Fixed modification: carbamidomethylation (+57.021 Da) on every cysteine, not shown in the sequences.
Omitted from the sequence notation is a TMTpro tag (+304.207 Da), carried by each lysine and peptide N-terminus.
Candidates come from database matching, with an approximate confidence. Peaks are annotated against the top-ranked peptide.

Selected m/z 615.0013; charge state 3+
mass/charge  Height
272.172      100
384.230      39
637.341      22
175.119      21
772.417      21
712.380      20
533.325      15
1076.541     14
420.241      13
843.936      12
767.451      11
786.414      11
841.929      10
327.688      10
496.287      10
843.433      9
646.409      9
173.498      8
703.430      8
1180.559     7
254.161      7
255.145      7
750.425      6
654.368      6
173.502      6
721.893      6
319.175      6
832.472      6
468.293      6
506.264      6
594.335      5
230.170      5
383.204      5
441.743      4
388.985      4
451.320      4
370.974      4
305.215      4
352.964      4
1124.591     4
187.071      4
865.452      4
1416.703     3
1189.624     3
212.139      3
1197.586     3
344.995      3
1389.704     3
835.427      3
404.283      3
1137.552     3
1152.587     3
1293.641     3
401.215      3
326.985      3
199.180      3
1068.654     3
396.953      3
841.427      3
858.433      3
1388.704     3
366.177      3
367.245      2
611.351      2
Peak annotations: y1 at 175.12 | y2 at 272.17 | y3 at 401.22 | y5 at 654.37 | y5++ at 327.69 | y6 at 767.45 | y6++ at 384.23 | y7++ at 441.74 | y8++ at 506.26 | y10 at 1197.59 | y12++ at 712.38 | b1 at 420.24 | b2 at 533.33 | b3 at 646.41 | b4 at 703.43 | b5 at 832.47 | b7 at 1076.54 | b8 at 1189.62 | b10++ at 721.89 | b11++ at 786.41 | y2-H2O at 254.16 | y2-NH3 at 255.15 | y3-H2O at 383.20 | y5-NH3 at 637.34 | y5-NH3++ at 319.18 | y6-NH3 at 750.43 | y7-NH3 at 865.45 | y10-NH3 at 1180.56 | y11-NH3 at 1293.64 | int. GE at 187.07 | int. IPR at 367.25 | int. IPRE at 496.29 | cleaved tag at 305.22
Ranked matches:
- DLLGEEDIPREPR, very strong
Mods: only the fixed ones | Molecular formula: C73[13C]7H132N20[15N]2O27 | Mass error: +0.7 ppm

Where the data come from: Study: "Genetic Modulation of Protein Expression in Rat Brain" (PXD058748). This sample is of Rattus norvegicus origin. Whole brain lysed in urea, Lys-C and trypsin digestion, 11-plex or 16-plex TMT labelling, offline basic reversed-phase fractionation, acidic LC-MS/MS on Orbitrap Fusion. Sample conditions: material: whole brain. The peptides result from digestion with trypsin. How were the spectra acquired? On Orbitrap Fusion, using HCD.